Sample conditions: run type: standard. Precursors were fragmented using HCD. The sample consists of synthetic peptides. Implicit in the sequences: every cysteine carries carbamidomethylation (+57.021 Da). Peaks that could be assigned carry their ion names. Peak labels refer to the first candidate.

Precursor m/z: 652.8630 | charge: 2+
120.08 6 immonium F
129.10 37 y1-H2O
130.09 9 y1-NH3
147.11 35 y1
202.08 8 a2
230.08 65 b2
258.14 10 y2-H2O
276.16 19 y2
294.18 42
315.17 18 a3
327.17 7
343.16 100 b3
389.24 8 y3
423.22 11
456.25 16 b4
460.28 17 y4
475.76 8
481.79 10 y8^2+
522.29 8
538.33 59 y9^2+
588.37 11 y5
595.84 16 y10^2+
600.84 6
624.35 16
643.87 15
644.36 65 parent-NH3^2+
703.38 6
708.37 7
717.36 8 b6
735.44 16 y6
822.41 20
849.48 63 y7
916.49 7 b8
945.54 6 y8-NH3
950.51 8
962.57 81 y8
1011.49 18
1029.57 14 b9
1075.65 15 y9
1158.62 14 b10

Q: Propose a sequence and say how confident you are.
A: NDIINFKALEK [almost certain]

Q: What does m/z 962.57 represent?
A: At m/z 962.57: y8, corresponding to the last 8 residues (INFKALEK), charge 1+.

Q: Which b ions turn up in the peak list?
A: b2, b3, b4, b6, b8, b9 and b10.

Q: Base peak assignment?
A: The ion at m/z 343.16 is b3, corresponding to the first 3 residues (NDI), charge 1+.